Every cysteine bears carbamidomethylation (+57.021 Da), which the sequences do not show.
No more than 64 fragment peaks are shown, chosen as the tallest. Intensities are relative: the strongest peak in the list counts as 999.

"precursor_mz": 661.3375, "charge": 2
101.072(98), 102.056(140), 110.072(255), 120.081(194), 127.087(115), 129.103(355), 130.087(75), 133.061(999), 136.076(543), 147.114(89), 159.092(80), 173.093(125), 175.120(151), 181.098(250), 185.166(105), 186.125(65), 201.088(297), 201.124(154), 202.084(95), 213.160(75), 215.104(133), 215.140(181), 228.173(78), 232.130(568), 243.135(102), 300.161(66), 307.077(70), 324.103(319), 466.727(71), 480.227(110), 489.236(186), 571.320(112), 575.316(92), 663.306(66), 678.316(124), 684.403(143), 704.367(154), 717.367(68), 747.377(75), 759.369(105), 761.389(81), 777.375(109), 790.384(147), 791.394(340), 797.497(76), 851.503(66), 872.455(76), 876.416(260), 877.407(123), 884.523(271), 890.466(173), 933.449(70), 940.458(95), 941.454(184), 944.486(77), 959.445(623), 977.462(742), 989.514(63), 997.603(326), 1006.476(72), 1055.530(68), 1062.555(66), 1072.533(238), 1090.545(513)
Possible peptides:
1. AEVKFEGDTLVN	99%
Molecular formula: C58H92N14O21
Intensity explained: 51%
Backbone bonds with an ion: 9 of 11
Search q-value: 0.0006
Protein: Green fluorescent protein (GFP, P42212)
Residues: 110-121
Organism: Aequorea victoria
Precursor neutral mass: 1320.660 Da
Peptide ends: one end was not made by the enzyme
Ion assignments: 133.061 [y1]; 977.462 [b9]; 959.445 [b9-H2O]; 232.130 [y2]; 1090.545 [b10]; 201.088 [b2]; 876.416 [b8]; 1072.533 [b10-H2O]; 120.081 [immonium F]; 489.236 [b9++]; 215.140 [int TL]; 704.367 [b6]; 102.056 [immonium E]; 215.104 [y2-NH3]; 173.093 [a2]; 877.407 [y8-NH3]; 480.227 [b9-H2O++]; 185.166 [int LV-CO]; 575.316 [b5]; 761.389 [b7]; 228.173 [int VK]; 213.160 [int LV]; 1062.555 [a10]; 300.161 [b3]

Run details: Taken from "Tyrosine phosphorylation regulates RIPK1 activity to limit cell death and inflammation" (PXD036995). Derived from Homo sapiens. The study asks how tyrosine phosphorylation of RIPK1 regulates TNF-induced cell death and inflammation. For the proteomics part, Flag-tagged human RIPK1 was overexpressed in HEK293T cells and immunoprecipitated to identify associated proteins, including candidate kinases, by LC-MS/MS of excised gel bands. The sample: strain: HEK293T; material: cells; genotype: overexpression of Flag-tagged human RIPK1; treatment: anti-Flag pull-down of Flag-RIPK1; extract: anti-Flag immunoprecipitate, in-gel tryptic digest. Proteins were digested with trypsin. Acquired on Orbitrap Fusion with HCD.